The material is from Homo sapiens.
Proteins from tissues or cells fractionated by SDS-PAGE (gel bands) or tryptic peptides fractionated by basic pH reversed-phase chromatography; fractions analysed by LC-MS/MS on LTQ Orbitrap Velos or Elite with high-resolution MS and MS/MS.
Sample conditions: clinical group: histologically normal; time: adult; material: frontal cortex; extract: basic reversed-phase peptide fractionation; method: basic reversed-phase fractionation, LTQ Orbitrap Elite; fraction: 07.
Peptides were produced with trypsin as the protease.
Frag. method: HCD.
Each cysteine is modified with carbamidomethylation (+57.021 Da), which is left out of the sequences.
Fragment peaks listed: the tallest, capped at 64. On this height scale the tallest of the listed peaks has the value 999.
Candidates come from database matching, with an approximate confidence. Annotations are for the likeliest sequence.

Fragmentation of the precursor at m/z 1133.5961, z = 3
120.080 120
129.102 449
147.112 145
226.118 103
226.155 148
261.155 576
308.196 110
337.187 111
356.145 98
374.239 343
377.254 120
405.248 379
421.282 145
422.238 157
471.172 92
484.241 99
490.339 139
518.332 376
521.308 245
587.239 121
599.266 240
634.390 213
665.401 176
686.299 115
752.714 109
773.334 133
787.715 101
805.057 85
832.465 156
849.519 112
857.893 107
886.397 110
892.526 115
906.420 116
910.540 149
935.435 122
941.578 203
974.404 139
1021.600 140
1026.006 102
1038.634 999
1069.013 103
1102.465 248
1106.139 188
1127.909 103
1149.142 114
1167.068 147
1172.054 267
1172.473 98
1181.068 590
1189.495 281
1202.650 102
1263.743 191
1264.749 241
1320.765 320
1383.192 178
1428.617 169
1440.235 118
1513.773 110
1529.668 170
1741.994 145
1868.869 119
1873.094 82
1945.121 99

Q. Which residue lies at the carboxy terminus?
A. K, that is, lysine.

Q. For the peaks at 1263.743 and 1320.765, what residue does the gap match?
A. Taking the difference yields 57.022, in agreement with glycine (G), residue mass 57.021.

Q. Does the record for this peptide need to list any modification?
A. None.

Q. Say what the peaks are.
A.
y1 +K 147.112
y2 +N 261.155
y3 +L 374.239
y4 +F 521.308
y5 +L 634.390
y8 +PPL 941.578
y9 +P 1038.634
y12 +PGA 1263.743
y13 +G 1320.765
y18 1741.994
y21(2+) +ATK 1021.600
y24(2+) +SPA 1149.142
b2 +KP 226.155
b4 +EE 484.241
b5 +D 599.266
b6 +S 686.299
b7 +S 773.334
b9 +SN 974.404
b10 +Q 1102.465
b11 +S 1189.495
b14 +PAA 1428.617
b15 +T 1529.668
b17(2+) +KG 857.893
b18(2+) +P 906.420
b19 +G 1868.869
b25(2+) 1181.068
b29(2+) 1383.192
y1-18 129.102
y31-18(2+) 1513.773
b3-18 337.187
b11-17 1172.473
b25-18(2+) 1172.054
precursor-17(3+) 1127.909
internal PGA 226.118
internal PPL 308.196
internal PEE 356.145
internal PPPL 405.248
internal PPLL 421.282
internal PGPLG 422.238
internal PEED 471.172
internal PPPLL 518.332
internal PPPLLF 665.401
immonium F 120.080
y12 M+1 1264.749

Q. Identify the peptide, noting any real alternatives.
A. KPEEDSSSNQSPAATKGPGPLGPGAPPPLLFLNK (99%)

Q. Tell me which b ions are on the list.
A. b2, b4, b5, b6, b7, b9, b10, b11, b14, b15, b17, b18, b19, b25 and b29.

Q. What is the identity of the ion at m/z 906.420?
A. For m/z 906.420, the assignment is b18(2+): the first 18 residues (KPEEDSSSNQSPAATKGP), charge 2+.

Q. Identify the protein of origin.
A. Reticulon-1 (RTN1, Q16799), residues 553 to 586.

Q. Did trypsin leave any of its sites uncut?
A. Missed sites: 1, after K16.